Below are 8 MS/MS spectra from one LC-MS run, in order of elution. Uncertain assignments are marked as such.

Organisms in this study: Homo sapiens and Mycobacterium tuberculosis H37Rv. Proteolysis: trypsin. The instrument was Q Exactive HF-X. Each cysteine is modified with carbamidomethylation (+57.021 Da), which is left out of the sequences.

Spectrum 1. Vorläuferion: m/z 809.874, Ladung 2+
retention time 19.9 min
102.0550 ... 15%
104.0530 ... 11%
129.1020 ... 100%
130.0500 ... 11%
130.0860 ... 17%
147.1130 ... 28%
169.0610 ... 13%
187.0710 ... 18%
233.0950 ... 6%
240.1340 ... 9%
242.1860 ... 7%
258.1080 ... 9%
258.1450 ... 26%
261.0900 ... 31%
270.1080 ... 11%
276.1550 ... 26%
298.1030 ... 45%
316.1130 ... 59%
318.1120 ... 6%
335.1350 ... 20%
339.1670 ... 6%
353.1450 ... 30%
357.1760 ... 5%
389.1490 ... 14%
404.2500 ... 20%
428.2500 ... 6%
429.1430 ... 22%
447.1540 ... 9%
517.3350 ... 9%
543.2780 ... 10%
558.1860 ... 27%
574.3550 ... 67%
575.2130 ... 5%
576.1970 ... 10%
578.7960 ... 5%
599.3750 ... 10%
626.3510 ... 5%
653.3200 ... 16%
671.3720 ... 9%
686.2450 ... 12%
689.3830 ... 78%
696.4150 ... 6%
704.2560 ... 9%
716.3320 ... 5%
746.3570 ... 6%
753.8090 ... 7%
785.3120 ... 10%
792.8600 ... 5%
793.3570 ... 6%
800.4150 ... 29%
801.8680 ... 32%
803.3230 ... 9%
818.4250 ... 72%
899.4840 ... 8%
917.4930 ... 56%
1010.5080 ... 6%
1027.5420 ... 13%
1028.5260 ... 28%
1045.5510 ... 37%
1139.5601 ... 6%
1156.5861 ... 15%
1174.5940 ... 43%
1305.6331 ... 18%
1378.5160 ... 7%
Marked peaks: no ion series assigned
Possible peptides: unidentified
Neutral mass: 1617.733 Da

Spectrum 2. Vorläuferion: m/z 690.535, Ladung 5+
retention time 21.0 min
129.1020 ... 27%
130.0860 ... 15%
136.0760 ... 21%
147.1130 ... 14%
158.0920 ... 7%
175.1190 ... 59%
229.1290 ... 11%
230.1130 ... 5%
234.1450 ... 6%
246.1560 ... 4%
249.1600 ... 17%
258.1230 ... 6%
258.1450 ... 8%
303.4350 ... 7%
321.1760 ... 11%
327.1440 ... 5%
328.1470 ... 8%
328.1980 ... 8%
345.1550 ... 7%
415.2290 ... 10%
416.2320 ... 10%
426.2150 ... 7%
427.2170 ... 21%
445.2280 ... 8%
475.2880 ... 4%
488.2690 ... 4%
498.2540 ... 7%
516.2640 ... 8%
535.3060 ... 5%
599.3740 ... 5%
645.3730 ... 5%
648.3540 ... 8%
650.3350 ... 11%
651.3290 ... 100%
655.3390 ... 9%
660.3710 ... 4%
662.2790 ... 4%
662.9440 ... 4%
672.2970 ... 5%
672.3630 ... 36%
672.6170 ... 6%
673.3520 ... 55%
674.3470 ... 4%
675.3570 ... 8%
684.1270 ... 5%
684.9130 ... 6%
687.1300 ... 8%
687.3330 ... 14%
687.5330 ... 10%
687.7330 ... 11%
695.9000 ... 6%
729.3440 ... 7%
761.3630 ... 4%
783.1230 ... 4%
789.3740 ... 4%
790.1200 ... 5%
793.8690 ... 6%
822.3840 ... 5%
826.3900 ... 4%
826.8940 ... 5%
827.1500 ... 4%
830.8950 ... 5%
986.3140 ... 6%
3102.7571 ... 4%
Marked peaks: no ion series assigned
Possible peptides: no peptide assigned
Neutral mass: 3447.639 Da

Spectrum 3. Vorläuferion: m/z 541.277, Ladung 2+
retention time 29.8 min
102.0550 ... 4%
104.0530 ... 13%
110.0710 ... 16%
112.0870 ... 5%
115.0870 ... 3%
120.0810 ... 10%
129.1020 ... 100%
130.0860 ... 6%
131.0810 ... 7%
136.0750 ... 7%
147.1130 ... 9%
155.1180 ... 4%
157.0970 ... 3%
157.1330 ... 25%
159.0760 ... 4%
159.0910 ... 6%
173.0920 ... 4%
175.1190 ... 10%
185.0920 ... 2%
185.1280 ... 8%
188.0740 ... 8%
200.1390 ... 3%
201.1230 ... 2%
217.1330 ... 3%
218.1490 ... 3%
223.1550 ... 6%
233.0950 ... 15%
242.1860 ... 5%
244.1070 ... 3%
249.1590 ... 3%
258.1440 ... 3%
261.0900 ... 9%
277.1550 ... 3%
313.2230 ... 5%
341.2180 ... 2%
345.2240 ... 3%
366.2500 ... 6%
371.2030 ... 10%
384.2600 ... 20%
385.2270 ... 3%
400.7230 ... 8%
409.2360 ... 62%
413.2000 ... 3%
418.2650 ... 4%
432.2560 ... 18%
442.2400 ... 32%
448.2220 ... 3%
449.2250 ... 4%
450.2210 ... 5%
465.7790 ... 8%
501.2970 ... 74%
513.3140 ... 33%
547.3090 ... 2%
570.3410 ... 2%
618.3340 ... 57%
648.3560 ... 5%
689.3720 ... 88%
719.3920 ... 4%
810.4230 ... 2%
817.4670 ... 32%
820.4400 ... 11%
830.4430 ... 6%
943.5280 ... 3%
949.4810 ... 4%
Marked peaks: no ion series assigned
Possible peptides: unknown
Neutral mass: 1080.539 Da

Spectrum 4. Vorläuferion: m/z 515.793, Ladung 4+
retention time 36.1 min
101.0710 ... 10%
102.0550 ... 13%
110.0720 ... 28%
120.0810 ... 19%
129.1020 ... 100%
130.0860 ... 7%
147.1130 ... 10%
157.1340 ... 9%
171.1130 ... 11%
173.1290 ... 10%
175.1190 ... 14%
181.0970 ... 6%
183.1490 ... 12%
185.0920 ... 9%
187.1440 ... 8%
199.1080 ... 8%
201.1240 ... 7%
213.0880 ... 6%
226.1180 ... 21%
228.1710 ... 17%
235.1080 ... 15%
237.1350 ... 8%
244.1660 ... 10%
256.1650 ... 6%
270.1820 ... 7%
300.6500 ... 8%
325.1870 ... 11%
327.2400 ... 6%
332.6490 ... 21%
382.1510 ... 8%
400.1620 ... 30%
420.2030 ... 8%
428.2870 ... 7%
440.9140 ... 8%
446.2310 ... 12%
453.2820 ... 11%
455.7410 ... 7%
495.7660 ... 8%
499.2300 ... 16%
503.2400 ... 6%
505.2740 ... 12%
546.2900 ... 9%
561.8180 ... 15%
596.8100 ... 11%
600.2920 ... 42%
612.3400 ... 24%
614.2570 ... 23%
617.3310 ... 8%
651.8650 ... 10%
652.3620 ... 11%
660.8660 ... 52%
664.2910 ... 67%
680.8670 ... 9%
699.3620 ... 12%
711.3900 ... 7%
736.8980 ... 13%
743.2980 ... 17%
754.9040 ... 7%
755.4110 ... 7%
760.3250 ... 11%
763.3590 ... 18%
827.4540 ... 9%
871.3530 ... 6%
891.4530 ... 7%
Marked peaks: no ion series assigned
Possible peptides: none found
Neutral mass: 2059.143 Da
Some peaks fit a peptide that may have been co-isolated: DFHVDEQTTVKVPM[+15.9949]MNR/4 at m/z 516.50, with 175.12 [y(1)]; 400.16 [b(3)]; 420.20 [y(3)]; 499.23 [b(4)]; 614.26 [b(5)]; 664.29 [y(5)]; 743.30 [b(6)]; 763.36 [y(6)]; 871.35 [b(7)]; 891.45 [y(7)]

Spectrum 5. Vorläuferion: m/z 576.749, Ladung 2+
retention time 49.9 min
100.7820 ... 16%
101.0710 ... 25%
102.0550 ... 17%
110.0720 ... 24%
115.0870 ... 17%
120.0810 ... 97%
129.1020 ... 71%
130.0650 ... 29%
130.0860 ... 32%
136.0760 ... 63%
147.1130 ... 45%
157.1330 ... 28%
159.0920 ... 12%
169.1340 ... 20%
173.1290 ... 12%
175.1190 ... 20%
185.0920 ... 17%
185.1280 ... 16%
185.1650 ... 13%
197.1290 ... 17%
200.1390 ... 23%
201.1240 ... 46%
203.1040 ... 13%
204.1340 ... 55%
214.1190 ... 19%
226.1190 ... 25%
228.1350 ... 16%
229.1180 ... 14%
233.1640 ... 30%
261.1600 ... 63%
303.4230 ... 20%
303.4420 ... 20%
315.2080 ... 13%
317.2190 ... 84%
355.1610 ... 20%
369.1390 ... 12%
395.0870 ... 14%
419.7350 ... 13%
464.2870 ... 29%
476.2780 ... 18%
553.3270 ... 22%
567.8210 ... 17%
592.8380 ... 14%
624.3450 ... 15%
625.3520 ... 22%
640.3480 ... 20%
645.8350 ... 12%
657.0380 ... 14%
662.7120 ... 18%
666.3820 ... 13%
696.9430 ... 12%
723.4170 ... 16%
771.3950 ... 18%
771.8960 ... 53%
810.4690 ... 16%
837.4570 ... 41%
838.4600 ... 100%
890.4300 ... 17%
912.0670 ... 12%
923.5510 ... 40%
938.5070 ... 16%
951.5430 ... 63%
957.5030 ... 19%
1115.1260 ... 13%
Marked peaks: no ion series assigned
Possible peptides: no reliable match
Neutral mass: 1151.483 Da

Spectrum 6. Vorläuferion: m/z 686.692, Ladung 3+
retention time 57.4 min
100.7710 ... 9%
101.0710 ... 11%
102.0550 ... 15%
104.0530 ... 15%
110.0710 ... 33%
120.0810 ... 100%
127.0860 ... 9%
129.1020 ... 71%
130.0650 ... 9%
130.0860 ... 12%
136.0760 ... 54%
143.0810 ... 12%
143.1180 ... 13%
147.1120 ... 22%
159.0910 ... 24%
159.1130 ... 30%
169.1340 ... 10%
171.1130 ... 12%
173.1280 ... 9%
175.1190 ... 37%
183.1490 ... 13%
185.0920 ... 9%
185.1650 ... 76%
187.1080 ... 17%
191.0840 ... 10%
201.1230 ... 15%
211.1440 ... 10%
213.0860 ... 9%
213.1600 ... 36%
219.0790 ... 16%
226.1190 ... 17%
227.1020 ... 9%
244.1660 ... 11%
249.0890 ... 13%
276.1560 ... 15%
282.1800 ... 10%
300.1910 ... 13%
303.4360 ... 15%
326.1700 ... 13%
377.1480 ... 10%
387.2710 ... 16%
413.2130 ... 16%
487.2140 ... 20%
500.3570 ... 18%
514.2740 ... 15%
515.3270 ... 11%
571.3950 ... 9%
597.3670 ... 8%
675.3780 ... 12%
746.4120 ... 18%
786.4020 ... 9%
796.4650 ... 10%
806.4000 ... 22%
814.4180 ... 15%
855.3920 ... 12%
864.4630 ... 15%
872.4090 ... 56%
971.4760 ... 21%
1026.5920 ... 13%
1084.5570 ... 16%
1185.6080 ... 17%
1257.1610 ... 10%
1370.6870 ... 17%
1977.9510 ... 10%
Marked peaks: 276.16 [y(2)]; 413.21 [y(3)]; 872.41 [y(6)]; 971.48 [y(7)]; 1084.56 [y(8)]; 1185.61 [y(9)]; 1370.69 [y(11)]; 814.42 [y(14)^2]; 213.16 [b(2)]; 300.19 [b(3)]; 855.39 [y(6)-NH3]; 282.18 [b(3)-H2O]; 514.27 [b(5)-H2O]; 185.17 [a(2)]; 377.15 [int SMTG]; 101.07 [Q immonium]; 102.06 [E immonium]; 104.05 [M immonium]; 110.07 [H immonium]; 159.09 [W immonium]
Possible peptides:
1. VLSMTGVGQTLVWCLHKE	confident, 99%
Modified residues: only the fixed ones; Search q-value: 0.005; Source protein: GTP cyclohydrolase 1 feedback regulatory protein (GCHFR, P30047); Taxon: Homo sapiens; Neutral mass: 2057.054 Da

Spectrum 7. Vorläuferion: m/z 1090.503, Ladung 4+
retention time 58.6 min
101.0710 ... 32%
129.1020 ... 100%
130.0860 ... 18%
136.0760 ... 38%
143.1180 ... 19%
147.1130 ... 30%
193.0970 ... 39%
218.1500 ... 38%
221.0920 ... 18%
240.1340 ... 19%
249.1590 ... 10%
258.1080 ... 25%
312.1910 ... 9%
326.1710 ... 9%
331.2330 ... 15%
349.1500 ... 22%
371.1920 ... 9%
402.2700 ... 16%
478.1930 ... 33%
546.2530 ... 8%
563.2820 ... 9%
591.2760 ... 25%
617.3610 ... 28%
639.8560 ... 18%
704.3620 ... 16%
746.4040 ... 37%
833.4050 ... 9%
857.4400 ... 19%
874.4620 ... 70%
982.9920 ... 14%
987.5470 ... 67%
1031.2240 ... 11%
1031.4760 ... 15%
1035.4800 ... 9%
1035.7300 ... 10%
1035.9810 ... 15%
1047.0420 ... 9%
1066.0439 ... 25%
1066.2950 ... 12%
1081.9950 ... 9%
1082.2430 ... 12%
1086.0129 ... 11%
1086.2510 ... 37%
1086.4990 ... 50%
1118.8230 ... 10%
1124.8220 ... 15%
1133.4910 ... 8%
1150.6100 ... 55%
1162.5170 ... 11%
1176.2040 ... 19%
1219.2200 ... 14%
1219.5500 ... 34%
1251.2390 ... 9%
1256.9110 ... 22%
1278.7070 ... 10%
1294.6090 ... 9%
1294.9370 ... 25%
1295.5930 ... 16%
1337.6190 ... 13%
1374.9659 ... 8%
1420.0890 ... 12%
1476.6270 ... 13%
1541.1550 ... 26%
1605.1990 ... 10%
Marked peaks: no ion series assigned
Possible peptides: unknown
Neutral mass: 4357.983 Da

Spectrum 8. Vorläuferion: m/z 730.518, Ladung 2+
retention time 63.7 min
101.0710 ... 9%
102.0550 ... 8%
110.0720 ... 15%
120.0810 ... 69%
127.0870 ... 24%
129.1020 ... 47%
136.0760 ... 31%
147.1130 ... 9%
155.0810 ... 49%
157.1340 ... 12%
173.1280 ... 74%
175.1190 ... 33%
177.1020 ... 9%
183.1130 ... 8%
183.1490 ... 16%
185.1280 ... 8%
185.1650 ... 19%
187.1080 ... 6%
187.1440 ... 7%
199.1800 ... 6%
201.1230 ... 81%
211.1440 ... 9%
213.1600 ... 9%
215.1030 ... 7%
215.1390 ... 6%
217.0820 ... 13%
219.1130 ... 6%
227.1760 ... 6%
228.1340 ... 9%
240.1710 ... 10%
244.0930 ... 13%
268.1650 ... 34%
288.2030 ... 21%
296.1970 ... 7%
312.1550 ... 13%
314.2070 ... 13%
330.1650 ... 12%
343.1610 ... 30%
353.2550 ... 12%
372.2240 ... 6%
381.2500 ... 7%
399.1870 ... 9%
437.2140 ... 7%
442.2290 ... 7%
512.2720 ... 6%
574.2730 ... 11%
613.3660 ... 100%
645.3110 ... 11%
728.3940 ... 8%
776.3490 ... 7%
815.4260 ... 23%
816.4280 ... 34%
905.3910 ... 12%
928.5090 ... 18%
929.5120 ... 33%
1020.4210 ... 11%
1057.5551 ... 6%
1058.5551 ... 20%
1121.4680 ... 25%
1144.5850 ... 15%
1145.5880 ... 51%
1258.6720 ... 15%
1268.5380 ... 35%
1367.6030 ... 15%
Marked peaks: no ion series assigned
Possible peptides: unknown
Neutral mass: 1459.021 Da
Some peaks fit a peptide that may have been co-isolated: SLLSELSDPVELR/2 at m/z 729.40, with 175.12 [y(1)]; 201.12 [b(2)]; 288.20 [y(2)]; 314.21 [b(3)]; 613.37 [y(5)]; 728.39 [y(6)]; 815.43 [y(7)]; 928.51 [y(8)]; 1057.56 [y(9)]; 1144.59 [y(10)]